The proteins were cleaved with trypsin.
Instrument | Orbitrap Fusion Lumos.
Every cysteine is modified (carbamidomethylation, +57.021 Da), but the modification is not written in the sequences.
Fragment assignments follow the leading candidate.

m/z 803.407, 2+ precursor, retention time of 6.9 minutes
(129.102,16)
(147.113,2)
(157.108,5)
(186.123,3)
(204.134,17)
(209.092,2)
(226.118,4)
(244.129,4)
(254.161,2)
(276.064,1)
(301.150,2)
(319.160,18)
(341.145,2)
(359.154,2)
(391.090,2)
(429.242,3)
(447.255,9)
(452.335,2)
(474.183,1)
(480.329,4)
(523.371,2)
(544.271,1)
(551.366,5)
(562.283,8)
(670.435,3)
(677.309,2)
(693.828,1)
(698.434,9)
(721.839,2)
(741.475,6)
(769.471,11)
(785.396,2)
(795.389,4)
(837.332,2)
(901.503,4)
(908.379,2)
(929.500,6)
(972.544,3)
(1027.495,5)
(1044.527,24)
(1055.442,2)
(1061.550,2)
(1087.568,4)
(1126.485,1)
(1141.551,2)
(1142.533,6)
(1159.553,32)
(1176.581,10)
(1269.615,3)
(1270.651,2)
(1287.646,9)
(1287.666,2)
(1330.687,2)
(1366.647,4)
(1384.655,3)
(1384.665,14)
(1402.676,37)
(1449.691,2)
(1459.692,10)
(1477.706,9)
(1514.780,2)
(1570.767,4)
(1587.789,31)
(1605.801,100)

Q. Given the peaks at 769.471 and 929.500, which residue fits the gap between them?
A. The peaks are 160.029 apart, matching cysteine (C) with carbamidomethylation with residue mass 160.031.

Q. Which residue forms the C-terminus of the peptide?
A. Lysine (K).

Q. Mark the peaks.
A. 147.113 [y1] | 204.134 [y2] | 319.160 [y3] | 447.255 [y4] | 562.283 [y5] | 677.309 [y6] | 837.332 [y7] | 908.379 [y8] | 1055.442 [y9] | 1126.485 [y10] | 1449.691 [y13] | 254.161 [b2] | 480.329 [b4] | 551.366 [b5] | 698.434 [b6] | 769.471 [b7] | 929.500 [b8] | 1044.527 [b9] | 1159.553 [b10] | 1287.646 [b11] | 1402.676 [b12] | 1459.692 [b13] | 129.102 [y1-H2O] | 186.123 [y2-H2O] | 301.150 [y3-H2O] | 429.242 [y4-H2O] | 544.271 [y5-H2O] | 1027.495 [b9-NH3] | 1141.551 [b10-H2O] | 1142.533 [b10-NH3] | 1384.665 [b12-H2O] | 721.839 [b13-NH3^2] | 452.335 [a4] | 523.371 [a5] | 670.435 [a6] | 741.475 [a7] | 901.503 [a8] | 1605.801 [precursor] | 244.129 [internal-DK] | 276.064 [internal-CD] | 359.154 [internal-DDK] | 391.090 [internal-CDD] | 474.183 [internal-DDKD]

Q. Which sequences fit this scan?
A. RPLLAFACDDKDGK (99%)

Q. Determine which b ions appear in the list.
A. b2, b4, b5, b6, b7, b8, b9, b10, b11, b12 and b13.

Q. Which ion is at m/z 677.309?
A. m/z 677.309 represents y6, namely the last 6 residues (DDKDGK), charge 1+.

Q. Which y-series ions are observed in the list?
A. y1, y2, y3, y4, y5, y6, y7, y8, y9, y10 and y13.